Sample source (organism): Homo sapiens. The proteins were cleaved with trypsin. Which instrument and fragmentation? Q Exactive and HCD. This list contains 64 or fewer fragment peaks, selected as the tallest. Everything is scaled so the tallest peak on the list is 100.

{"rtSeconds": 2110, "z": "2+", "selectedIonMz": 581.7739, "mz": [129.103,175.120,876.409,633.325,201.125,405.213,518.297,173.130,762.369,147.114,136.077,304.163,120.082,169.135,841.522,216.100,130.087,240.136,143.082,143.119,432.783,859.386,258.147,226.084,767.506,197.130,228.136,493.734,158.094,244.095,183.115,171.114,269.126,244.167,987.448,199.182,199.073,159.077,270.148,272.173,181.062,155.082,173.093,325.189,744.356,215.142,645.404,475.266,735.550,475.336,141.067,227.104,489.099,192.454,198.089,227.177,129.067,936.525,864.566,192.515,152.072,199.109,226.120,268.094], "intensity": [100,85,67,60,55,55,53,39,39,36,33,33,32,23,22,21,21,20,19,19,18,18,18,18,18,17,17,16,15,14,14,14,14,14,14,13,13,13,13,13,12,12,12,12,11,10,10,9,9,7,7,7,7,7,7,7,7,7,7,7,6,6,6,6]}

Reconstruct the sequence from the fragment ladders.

The precursor sits at m/z 581.7739 with charge 2+, so the neutral mass is 1161.533 Da.

y ions in order from the C-terminus, measured from water plus a proton (19.018):
y1 175.120: +156.102 = R
y2 304.163: +129.043 = E
y3 405.213: +101.050 = T
y4 518.297: +113.084 = L/I
y5 633.325: +115.028 = D
y6 762.369: +129.044 = E
y7 876.409: +114.040 = N
Beyond the last y ion, up to the whole peptide (MH+): 286.13 = an unassigned stretch

With a proton (1.007) as the starting point, the b ladder from the N-terminus reads:
b2 159.077: +158.070 = possibly A + S, or G + T (order not shown)
b ion 859.386: +700.309 = an unassigned stretch
From the final b ion to the full peptide (MH+, water subtracted): 285.14 = possibly E + R, or V + W (order not shown)

Across the two ladders, b 159.077 to the complement of y 876.409: 128.06 = Q

Combined: <gap 158.070>QNEDLTER. These steps give only the mass of each gap. Any L could be I.

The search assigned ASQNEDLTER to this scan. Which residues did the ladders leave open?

158.070 Da is AS, whose residues add up to 158.069.
The peptide's calculated mass is 1161.526 Da.

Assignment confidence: 99%
Assigned peaks: b2-H2O (141.07) | y1-NH3 (158.09) | b2 (159.08) | y1 (175.12) | b3-H2O (269.13) | y2 (304.16) | y3 (405.21) | y8-H2O^2+ (493.73) | y4 (518.30) | y5 (633.33) | y6-H2O (744.36) | y6 (762.37) | b8 (859.39) | y7 (876.41) | y8-NH3 (987.45)